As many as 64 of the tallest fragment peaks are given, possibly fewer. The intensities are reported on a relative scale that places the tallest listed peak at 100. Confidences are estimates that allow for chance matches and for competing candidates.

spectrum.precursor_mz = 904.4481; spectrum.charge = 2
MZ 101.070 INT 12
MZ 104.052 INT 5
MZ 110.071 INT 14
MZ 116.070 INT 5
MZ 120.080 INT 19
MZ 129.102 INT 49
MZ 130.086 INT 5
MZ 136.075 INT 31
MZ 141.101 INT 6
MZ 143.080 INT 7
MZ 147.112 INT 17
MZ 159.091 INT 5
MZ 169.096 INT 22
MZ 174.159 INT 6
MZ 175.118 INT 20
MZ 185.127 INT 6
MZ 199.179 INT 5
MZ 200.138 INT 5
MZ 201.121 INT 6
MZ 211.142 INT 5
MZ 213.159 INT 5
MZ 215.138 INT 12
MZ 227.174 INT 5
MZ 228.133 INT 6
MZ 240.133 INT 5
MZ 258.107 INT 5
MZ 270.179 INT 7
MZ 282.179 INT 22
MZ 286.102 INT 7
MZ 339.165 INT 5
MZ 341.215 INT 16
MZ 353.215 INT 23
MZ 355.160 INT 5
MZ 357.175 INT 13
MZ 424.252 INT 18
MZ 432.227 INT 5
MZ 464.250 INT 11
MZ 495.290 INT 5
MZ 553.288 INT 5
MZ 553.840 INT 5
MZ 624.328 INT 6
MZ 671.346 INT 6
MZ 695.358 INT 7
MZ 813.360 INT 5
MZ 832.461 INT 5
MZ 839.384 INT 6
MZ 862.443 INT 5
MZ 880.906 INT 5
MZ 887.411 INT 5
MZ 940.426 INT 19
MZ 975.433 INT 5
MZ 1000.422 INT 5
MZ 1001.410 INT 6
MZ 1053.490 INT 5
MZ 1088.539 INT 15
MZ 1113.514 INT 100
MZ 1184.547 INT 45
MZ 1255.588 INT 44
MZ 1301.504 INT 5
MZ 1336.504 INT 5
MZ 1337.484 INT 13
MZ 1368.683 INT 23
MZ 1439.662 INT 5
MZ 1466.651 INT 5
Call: AAEPALAAPETDVSYFR (0.99)
Mods: none; Monoisotopic mass: 1806.8788 Da; Intensity explained: 48%; Source protein: Transcription antitermination protein NusB (nusB, Q9KPU5); Species: Vibrio cholerae; Residues the ladder does not order: E3-A5, P9-E10, T11-D12, V13-F16
Peak labels: 1113.514 -> y9 | 1184.547 -> y10 | 1255.588 -> y11 | 136.075 -> imm Y | 353.215 -> int(PALA) | 1368.683 -> y12 | 282.179 -> int(PAL) | 175.118 -> y1 | 120.080 -> imm F | 424.252 -> int(PALAA) | 143.080 -> b2 | 624.328 -> b7 | 671.346 -> y5 | 553.288 -> b6 | 240.133 -> int(AAP) | 887.411 -> y7

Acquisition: Sample origin: Vibrio cholerae O1 biovar El Tor str. N16961. The sample: material: cell lysate immunoprecipitate; genotype: wild type with SPA-tagged vcdP over-expression plasmid; treatment: anti-FLAG pull-down; medium: LB; time: mid-log phase. The digest was prepared with trypsin. The mass spectrometer used was Q Exactive Plus, with HCD as the fragmentation method.